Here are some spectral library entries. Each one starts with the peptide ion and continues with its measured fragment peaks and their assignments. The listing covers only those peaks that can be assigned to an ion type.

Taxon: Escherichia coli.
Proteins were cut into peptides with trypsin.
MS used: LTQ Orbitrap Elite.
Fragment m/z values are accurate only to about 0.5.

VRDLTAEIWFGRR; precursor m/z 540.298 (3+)
371.2,55% = b3
388.2,61% = y3
417.9,75% = y6++
518.1,67% = y8++
624.8,100% = y10++
682.8,87% = y11++
722.9,68% = b12++
How sure: 0.99